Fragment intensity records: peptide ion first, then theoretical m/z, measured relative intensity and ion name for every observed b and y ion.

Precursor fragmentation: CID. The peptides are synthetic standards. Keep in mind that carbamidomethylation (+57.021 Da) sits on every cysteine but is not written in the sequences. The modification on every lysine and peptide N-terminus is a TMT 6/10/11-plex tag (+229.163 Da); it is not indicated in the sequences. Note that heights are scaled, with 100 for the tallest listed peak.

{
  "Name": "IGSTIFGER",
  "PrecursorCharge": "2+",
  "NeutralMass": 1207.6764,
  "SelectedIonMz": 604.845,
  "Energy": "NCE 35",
  "ions": [[866.437,100,"y8+"],[1034.572,82,"b8+"],[701.440,63,"b5+"],[848.508,52,"b6+"],[343.254,32,"b1+"],[588.355,26,"b4+"],[905.529,20,"b7+"],[400.276,13,"b2+"],[508.251,13,"y4+"],[175.119,12,"y1+"],[809.415,12,"y7+"],[487.308,9,"b3+"],[722.383,9,"y6+"],[361.183,7,"y3+"],[621.336,7,"y5+"],[304.162,1,"y2+"]]
}

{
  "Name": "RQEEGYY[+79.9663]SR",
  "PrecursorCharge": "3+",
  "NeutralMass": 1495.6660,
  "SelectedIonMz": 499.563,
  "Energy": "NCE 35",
  "ions": [[386.271,100,"b1+"],[725.265,96,"y5+"],[322.190,71,"b3++"],[415.222,43,"b5++"],[661.784,42,"b8++"],[618.268,41,"b7++"],[668.244,35,"y4+"],[505.181,22,"y3+"],[257.669,20,"b2++"],[262.151,15,"y2+"],[175.119,12,"y1+"],[363.136,11,"y5++"],[334.626,10,"y4++"],[492.179,9,"y7++"],[193.639,8,"b1++"],[556.208,6,"y8++"],[854.308,5,"y6+"],[427.658,3,"y6++"],[643.372,3,"b3+"],[772.415,3,"b4+"],[829.437,3,"b5+"],[514.330,2,"b2+"],[983.351,1,"y7+"]]
}

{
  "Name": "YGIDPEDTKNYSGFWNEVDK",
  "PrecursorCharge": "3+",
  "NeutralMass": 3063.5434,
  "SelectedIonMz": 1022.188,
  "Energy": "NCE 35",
  "ions": [[678.366,100,"b4+"],[1194.100,85,"y16++"],[1345.145,41,"b19++"],[376.276,23,"y1+"],[921.470,13,"b12++"],[1336.666,12,"y19++"],[1251.613,8,"y17++"],[563.339,7,"b3+"],[1287.631,7,"b18++"],[1310.658,7,"y9+"],[833.457,6,"y5+"],[1223.626,6,"y8+"],[450.255,5,"b2+"],[796.422,5,"b10++"],[877.954,5,"b11++"],[949.980,5,"b13++"],[1116.554,5,"b15++"],[393.234,4,"b1+"],[491.303,4,"y2+"],[590.371,4,"y3+"],[904.461,4,"b6+"],[973.015,4,"y12++"],[1023.538,4,"y13++"],[1081.052,4,"y14++"],[1238.097,4,"b17++"],[1473.721,4,"y10+"],[719.414,3,"y4+"],[1145.573,3,"y15++"],[739.401,2,"b9++"],[1166.604,2,"y7+"],[1173.576,2,"b16++"],[1587.764,2,"y11+"],[775.419,1,"b5+"]]
}

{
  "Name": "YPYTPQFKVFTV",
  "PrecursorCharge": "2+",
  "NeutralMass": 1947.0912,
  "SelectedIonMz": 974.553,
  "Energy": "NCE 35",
  "ions": [[1555.872,100,"y11+"],[865.490,75,"b10++"],[1194.708,71,"y8+"],[791.955,63,"b9++"],[393.234,57,"b1+"],[754.397,37,"b4+"],[916.013,34,"b11++"],[742.421,33,"b8++"],[778.440,24,"y11++"],[851.450,15,"b5+"],[1295.756,13,"y9+"],[653.350,12,"b3+"],[822.529,10,"y5+"],[597.858,5,"y8++"],[1126.577,5,"b7+"],[1458.819,4,"y10+"],[366.202,2,"y3+"],[490.286,2,"b2+"],[648.382,2,"y9++"],[1097.656,2,"y7+"],[979.509,1,"b6+"]]
}

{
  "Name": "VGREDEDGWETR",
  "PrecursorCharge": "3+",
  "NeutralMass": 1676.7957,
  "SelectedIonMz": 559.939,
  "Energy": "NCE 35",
  "ions": [[701.825,100,"b10++"],[515.754,85,"b7++"],[393.719,63,"b5++"],[276.167,55,"y2+"],[648.310,43,"y5+"],[637.304,23,"b9++"],[892.380,17,"y7+"],[752.349,13,"b11++"],[544.265,12,"b8++"],[763.337,12,"y6+"],[458.240,11,"b6++"],[542.361,11,"b3+"],[336.206,5,"b4++"],[405.209,5,"y3+"],[175.119,4,"y1+"],[271.684,4,"b3++"],[675.289,4,"y11++"],[329.239,3,"b1+"],[591.289,3,"y4+"],[386.260,2,"b2+"],[504.207,2,"y8++"],[646.779,2,"y10++"],[671.404,1,"b4+"],[786.431,1,"b5+"],[1007.406,1,"y8+"]]
}

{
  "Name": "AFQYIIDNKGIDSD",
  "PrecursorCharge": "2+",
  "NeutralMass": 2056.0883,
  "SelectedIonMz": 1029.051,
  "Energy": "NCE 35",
  "ions": [[919.017,100,"b12++"],[977.510,35,"y7+"],[1080.593,33,"b7+"],[965.566,19,"b6+"],[861.503,18,"b11++"],[852.482,17,"b5+"],[962.533,17,"b13++"],[739.398,14,"b4+"],[776.450,11,"b9++"],[576.334,10,"b3+"],[805.417,10,"y12++"],[863.467,10,"y6+"],[1205.621,10,"y9+"],[1092.537,9,"y8+"],[878.951,6,"y13++"],[448.276,5,"b2+"],[1318.705,5,"y10+"],[1194.636,4,"b8+"],[1481.769,4,"y11+"],[741.388,3,"y11++"],[1756.896,3,"y13+"],[301.207,2,"b1+"],[1608.915,1,"b10+"],[1609.827,1,"y12+"]]
}

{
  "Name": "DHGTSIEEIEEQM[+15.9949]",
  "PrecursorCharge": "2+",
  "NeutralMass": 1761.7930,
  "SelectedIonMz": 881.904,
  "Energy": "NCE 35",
  "ions": [[735.352,100,"b11++"],[549.767,59,"b8++"],[1211.611,56,"b9+"],[840.441,41,"b6+"],[969.484,37,"b7+"],[345.197,33,"b1+"],[1098.526,33,"b8+"],[1340.653,33,"b10+"],[1469.696,26,"b11+"],[727.357,22,"b5+"],[294.112,19,"y2+"],[665.281,19,"y5+"],[794.324,19,"y6+"],[482.256,15,"b2+"],[485.246,15,"b7++"],[670.830,15,"b10++"],[552.197,11,"y4+"],[640.325,11,"b4+"],[423.154,7,"y3+"],[539.278,7,"b3+"],[923.366,7,"y7+"]]
}

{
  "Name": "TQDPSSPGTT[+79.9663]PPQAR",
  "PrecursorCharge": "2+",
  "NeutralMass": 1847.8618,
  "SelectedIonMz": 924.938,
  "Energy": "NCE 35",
  "ions": [[568.320,100,"y5+"],[574.303,46,"b3+"],[1275.573,21,"y12+"],[907.403,18,"y8+"],[845.420,10,"b6+"],[1004.456,6,"y9+"],[459.276,2,"b2+"],[471.267,2,"y4+"],[758.388,2,"b5+"],[850.382,2,"y7+"],[942.473,2,"b7+"],[1100.542,2,"b9+"],[1178.520,2,"y11+"],[1281.556,2,"b10+"],[502.732,1,"y9++"],[759.833,1,"y14++"]]
}